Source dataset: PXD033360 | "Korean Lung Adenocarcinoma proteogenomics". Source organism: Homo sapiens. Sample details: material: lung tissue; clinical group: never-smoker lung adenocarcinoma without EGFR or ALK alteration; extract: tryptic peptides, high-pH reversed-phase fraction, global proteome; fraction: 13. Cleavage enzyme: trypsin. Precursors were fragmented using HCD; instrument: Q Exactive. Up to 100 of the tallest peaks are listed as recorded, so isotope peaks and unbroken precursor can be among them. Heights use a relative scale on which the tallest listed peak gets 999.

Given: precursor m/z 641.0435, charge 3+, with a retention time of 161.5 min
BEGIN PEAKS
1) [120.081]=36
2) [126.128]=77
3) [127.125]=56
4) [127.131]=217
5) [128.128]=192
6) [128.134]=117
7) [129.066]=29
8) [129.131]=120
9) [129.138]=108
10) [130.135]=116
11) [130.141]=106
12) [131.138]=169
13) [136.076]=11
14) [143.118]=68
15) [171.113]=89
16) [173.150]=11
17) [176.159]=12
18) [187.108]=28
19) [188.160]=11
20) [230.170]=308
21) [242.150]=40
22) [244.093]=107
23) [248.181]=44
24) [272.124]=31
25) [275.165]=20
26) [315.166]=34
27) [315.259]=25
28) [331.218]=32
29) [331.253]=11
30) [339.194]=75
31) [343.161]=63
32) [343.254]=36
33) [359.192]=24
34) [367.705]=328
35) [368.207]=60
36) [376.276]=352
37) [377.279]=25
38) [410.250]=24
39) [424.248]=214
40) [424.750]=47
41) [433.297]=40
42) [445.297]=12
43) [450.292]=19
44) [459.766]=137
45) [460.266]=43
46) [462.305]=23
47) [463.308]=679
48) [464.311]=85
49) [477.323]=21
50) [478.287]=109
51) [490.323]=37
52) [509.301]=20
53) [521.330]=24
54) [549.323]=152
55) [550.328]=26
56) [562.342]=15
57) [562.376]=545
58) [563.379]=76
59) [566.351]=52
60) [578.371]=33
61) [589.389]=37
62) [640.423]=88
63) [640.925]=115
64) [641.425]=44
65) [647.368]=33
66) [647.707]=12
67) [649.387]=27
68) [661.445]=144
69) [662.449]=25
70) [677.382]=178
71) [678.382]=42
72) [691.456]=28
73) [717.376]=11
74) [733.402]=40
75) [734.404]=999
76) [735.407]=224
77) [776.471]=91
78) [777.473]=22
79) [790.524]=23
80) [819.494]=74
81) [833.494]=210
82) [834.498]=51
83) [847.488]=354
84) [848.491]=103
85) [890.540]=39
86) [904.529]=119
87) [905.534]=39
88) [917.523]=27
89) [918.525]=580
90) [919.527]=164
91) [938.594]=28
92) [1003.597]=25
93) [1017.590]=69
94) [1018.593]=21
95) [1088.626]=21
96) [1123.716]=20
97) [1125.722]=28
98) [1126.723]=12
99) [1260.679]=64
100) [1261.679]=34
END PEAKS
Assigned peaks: 376.276 is y1+, 463.308 is y2+, 562.376 is y3+, 661.445 is y4+, 776.471 is y5+, 833.494 is y6+, 904.529 is y7+, 1003.597 is y8+, 331.218 is b1+, 478.287 is b2+, 549.323 is b3+, 677.382 is b4+, 734.404 is b5+, 847.488 is b6+, 918.525 is b7+, 1017.590 is b8+, 1088.626 is b9+, 1260.679 is b11+, 445.297 is y2-H2O+, 717.376 is b5-NH3+, 450.292 is a2+, 521.330 is a3+, 649.387 is a4+, 819.494 is a6+, 129.066 is internal AG, 143.118 is internal GL-CO, 171.113 is internal GL, 187.108 is internal VS, 242.150 is internal GLA, 244.093 is internal AGD, 272.124 is internal GDV, 343.161 is internal VAGD, 120.081 is imm F, 230.170 is tag ion, 126.128 is reporter ion, 127.125 is reporter ion, 127.131 is reporter ion, 128.128 is reporter ion, 128.134 is reporter ion, 129.131 is reporter ion, 129.138 is reporter ion, 130.135 is reporter ion, 130.141 is reporter ion, 131.138 is reporter ion, 377.279 is y1+ iso1, 464.311 is y2+ iso1, 550.328 is b3+ iso1, 563.379 is y3+ iso1, 662.449 is y4+ iso1, 678.382 is b4+ iso1, 735.407 is b5+ iso1, 777.473 is y5+ iso1, 834.498 is y6+ iso1, 848.491 is b6+ iso1, 905.534 is y7+ iso1, 919.527 is b7+ iso1, 1018.593 is b8+ iso1, 1261.679 is b11+ iso1
What it could be: {"[+229.1629]-TFAQGLAVAGDVVSK[+229.1629]": "near certain, 99%"}
Modified residues: a TMT 6/10/11-plex tag on the N-terminus and a TMT 6/10/11-plex tag on K15 | Monoisotopic mass: 1920.1086 Da | Matched intensity: 80% | Bond coverage: 14 of 14 | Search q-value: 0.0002 | Protein's organism: Homo sapiens | Measured neutral mass: 1920.109 Da | Residues the ladder does not order: none
Apparently also in the isolation window: [+229.1629]-LFVLTTK[+229.1629] (2+), giving 477.323 is y2+, 490.323 is b2+, 578.371 is y3+, 589.389 is b3+, 691.456 is y4+, 790.524 is y5+